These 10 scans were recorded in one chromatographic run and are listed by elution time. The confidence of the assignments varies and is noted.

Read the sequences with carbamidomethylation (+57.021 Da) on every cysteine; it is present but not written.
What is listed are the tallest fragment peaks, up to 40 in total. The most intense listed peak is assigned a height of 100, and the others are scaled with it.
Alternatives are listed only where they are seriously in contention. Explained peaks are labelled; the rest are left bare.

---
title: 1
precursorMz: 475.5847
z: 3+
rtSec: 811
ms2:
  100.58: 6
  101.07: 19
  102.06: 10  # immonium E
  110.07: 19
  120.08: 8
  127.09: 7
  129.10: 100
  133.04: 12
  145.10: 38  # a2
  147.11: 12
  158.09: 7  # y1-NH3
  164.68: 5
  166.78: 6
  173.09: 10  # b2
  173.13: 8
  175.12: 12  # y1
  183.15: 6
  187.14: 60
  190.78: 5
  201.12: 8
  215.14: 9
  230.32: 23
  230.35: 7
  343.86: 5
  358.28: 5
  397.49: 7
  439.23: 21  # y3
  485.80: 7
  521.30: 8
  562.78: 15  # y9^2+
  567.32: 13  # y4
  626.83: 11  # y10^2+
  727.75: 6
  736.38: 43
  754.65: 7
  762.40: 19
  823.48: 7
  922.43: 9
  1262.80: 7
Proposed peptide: TAKGEEEIKTYR (confidence 90%)
Molecular formula: C61H101N17O22
Monoisotopic mass: 1423.7307 Da
Backbone bonds with an ion: 5 of 11
Protein's organism: Homo sapiens

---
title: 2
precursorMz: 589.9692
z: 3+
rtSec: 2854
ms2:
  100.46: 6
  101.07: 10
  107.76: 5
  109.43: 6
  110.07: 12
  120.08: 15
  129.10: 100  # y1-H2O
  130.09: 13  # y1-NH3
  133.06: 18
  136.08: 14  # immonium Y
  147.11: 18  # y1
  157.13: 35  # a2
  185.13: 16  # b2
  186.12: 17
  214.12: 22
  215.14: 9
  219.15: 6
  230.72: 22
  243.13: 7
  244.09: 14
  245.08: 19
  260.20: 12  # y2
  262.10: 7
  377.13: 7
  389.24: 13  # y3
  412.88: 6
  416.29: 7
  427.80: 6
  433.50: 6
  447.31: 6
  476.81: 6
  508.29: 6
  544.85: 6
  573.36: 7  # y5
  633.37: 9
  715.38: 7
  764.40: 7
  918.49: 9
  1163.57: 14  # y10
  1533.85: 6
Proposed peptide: LAEYKCNTNTAIELK (confidence 90%)
Molecular formula: C76H126N20O26S
Monoisotopic mass: 1766.8873 Da
Backbone bonds with an ion: 6 of 14
Protein's organism: Homo sapiens

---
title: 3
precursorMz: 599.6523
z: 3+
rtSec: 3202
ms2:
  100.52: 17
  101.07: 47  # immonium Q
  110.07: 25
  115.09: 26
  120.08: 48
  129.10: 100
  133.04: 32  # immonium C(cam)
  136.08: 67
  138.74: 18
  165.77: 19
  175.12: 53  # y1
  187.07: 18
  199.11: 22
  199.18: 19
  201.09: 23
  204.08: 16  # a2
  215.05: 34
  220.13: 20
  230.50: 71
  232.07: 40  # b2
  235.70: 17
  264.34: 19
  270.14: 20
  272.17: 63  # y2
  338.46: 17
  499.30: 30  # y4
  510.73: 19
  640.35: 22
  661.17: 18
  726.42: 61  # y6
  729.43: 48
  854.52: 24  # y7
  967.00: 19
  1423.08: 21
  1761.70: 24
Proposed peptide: ACQQLDVQKNIQVPR (confidence 90%)
Molecular formula: C75H129N25O24S
Monoisotopic mass: 1795.9363 Da
Backbone bonds with an ion: 6 of 14
Protein's organism: Homo sapiens

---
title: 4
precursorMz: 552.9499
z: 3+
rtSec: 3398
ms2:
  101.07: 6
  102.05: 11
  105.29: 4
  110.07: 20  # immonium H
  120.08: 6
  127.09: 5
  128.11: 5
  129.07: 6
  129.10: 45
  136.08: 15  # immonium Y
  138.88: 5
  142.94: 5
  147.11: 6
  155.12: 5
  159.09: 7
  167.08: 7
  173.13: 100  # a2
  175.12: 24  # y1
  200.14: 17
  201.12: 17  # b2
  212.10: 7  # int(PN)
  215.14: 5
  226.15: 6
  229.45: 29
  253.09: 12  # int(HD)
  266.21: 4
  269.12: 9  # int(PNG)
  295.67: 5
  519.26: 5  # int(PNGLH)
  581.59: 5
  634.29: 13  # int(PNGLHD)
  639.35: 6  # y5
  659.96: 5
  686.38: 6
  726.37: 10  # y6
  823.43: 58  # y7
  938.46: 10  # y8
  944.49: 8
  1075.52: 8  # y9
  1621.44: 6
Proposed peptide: SIPNGLHDPSSTYIR (confidence 99%)
Molecular formula: C72H113N21O24
Monoisotopic mass: 1655.8267 Da
Backbone bonds with an ion: 7 of 14
Protein's organism: Homo sapiens

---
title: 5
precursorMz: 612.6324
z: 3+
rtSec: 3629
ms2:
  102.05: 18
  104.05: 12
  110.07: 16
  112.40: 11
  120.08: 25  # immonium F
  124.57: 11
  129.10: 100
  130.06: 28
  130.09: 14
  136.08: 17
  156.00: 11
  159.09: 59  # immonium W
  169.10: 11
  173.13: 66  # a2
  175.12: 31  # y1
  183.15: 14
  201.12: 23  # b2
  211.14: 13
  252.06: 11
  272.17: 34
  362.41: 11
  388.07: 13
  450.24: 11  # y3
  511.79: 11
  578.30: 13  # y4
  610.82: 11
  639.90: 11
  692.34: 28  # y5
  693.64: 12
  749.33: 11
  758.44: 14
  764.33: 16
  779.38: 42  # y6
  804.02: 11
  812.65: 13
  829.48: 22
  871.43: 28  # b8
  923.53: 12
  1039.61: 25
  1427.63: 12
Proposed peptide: SLPRDTSNWSNQFQR (confidence 99%)
Molecular formula: C78H118N26O26
Monoisotopic mass: 1834.8711 Da
Backbone bonds with an ion: 7 of 14
Protein's organism: Homo sapiens

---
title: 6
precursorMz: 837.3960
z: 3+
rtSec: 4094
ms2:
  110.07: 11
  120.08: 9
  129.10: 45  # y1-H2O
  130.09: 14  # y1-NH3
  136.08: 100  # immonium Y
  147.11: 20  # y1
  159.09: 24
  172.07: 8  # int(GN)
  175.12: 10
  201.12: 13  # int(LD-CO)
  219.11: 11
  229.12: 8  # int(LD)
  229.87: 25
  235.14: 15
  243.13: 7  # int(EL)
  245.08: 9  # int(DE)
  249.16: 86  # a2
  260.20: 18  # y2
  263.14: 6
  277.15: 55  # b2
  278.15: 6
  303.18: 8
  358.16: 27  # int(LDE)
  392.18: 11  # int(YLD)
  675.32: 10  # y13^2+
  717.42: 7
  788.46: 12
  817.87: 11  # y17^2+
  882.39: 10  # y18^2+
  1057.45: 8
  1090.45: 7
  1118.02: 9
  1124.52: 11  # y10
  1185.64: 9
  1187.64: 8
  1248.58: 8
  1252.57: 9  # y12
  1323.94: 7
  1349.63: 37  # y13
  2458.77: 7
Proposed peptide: LYLDELEGGGNPGASCKDTSGEIK (confidence 90%)
Molecular formula: C105H168N28O41S
Monoisotopic mass: 2509.1642 Da
Backbone bonds with an ion: 8 of 23
Protein's organism: Homo sapiens

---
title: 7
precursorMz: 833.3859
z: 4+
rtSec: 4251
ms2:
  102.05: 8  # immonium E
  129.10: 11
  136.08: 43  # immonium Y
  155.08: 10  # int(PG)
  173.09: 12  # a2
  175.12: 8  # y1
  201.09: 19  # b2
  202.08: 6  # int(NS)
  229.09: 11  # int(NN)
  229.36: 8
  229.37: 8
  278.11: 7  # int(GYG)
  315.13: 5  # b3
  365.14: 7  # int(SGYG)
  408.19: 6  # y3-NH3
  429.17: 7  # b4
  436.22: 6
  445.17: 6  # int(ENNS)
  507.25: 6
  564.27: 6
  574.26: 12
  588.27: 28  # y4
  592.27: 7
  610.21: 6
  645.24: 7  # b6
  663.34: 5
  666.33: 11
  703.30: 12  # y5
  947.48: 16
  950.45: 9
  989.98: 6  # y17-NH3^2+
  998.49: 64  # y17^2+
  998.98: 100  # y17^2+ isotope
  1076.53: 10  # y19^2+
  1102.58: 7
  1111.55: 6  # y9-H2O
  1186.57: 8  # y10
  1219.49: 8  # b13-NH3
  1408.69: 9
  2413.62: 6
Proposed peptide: AENNSEVGASGYGVPGPTWDRGANLKDYYSR (confidence 90%)
Molecular formula: C144H212N42O50
Monoisotopic mass: 3329.5337 Da
Backbone bonds with an ion: 10 of 30
Protein's organism: Homo sapiens

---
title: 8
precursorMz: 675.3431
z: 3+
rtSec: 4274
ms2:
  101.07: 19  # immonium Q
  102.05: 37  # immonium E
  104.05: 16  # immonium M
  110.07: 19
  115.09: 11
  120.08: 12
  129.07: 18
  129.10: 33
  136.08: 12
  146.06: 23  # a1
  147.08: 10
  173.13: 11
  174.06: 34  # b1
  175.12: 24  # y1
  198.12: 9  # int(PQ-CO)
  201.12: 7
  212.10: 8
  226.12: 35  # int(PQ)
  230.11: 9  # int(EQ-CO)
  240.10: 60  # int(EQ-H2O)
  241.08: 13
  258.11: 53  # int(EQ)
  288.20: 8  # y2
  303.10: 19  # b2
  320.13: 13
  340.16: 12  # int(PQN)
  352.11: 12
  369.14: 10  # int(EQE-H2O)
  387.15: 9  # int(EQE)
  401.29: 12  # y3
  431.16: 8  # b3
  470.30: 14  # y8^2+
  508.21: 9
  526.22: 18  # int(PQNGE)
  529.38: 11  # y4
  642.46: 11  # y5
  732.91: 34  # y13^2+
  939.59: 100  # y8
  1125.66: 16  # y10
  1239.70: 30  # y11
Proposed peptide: [+42.0106]-MEQEPQNGEPAEIKIIR (confidence 99%)
Molecular formula: C86H142N24O30S
Monoisotopic mass: 2023.0044 Da
Backbone bonds with an ion: 12 of 16
Protein's organism: Homo sapiens

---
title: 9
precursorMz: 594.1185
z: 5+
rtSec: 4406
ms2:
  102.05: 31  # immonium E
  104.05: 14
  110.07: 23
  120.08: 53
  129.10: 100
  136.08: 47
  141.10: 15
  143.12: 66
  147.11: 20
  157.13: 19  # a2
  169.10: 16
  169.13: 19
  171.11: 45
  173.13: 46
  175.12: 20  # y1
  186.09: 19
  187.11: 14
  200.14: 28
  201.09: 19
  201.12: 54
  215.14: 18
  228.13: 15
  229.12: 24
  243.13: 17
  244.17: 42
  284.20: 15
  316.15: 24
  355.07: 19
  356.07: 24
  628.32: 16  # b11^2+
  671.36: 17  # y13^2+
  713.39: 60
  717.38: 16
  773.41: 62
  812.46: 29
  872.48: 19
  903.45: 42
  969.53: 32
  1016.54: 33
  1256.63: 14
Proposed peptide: ALKEQREEAAEVASLDVANIISGSGRPR (confidence 60%); or none of these (confidence 40%)

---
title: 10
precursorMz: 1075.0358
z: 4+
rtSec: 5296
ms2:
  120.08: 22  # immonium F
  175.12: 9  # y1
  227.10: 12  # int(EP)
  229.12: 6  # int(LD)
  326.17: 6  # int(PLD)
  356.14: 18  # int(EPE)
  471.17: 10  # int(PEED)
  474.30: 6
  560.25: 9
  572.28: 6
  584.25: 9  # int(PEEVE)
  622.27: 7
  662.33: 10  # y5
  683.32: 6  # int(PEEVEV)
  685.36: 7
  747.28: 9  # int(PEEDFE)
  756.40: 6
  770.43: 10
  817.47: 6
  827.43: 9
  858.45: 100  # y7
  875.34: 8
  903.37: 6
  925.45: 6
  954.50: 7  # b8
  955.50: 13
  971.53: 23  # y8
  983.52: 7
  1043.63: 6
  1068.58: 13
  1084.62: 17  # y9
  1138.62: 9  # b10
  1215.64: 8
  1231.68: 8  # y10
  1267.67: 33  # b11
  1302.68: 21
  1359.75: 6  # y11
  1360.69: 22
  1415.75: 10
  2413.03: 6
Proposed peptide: MRPLDIVELAEPEEVEVLEPEEDFEQFLLPVINEMR (confidence 90%)
Molecular formula: C192H302N44O63S2
Monoisotopic mass: 4296.1222 Da
Backbone bonds with an ion: 10 of 35
Protein's organism: Homo sapiens
Looks chimeric with: AQVTSGLLPFPEVTLQALGEDEITLESVLR, charge 3, m/z 1075.91; its peaks: 474.30 = y4, 770.43 = b8, 817.47 = y7, 1360.69 = y12

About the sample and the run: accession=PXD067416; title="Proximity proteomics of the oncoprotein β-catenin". The sample was taken from Homo sapiens. Sample details: strain: HEK293T; material: cells, streptavidin pull-down of biotinylated proteins; treatment: biotin; dose: 500 µM biotin; time: 3 h biotin labelling; medium: DMEM with 10% fetal bovine serum. For digestion, trypsin was used. How were the spectra acquired? On LTQ Orbitrap Velos, using HCD.